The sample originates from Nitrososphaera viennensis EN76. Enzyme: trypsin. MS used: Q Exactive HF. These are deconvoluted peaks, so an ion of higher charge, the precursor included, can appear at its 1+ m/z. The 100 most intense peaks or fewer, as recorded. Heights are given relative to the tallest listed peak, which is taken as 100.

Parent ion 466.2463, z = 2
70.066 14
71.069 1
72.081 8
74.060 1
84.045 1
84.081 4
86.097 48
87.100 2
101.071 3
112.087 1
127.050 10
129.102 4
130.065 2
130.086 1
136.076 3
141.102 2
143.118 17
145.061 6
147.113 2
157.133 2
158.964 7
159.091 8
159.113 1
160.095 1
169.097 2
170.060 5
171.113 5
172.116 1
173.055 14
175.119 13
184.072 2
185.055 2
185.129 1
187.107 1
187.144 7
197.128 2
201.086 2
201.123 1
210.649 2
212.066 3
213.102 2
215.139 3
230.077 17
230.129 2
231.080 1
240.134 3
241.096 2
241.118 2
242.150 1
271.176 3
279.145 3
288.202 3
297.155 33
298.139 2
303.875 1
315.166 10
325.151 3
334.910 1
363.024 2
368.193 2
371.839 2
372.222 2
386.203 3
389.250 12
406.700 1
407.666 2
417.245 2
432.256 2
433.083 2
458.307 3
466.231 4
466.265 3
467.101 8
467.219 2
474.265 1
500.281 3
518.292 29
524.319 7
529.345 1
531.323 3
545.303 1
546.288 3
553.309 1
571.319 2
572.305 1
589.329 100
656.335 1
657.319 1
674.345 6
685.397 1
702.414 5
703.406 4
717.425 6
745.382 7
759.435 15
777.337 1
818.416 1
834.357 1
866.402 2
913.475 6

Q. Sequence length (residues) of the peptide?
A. 9 residues.

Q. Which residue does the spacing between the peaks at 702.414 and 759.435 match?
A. The distance between the peaks is 57.021, which fits the residue mass of glycine (G), 57.021.

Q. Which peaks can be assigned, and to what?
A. 175.119 -> y1 +R, 288.202 -> y2 +L, 389.250 -> y3 +T, 518.292 -> y4 +E, 589.329 -> y5 +A, 702.414 -> y6 +L, 759.435 -> y7 +G, 173.055 -> b2 +GD, 230.077 -> b3 +G, 271.176 -> y2-NH3, 372.222 -> y3-NH3, 500.281 -> y4-H2O, 571.319 -> y5-H2O, 572.305 -> y5-NH3, 212.066 -> b3-H2O, 325.151 -> b4-H2O, 145.061 -> a2, 143.118 -> GL-CO internal, 157.133 -> LA-CO internal, 171.113 -> GL internal, 185.129 -> LA internal, 187.144 -> TL-CO internal, 197.128 -> TL-H2O internal, 201.086 -> AE internal, 215.139 -> TL internal, 242.150 -> GLA internal, 74.060 -> imm. T, 84.045 -> imm. E-H2O, 86.097 -> imm. L/I, 112.087 -> imm. R-NH3, 87.100 -> imm. L/I M+1, 172.116 -> GL internal M+1, 231.080 -> b3 M+1

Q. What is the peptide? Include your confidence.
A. GDGLAETLR - 0.99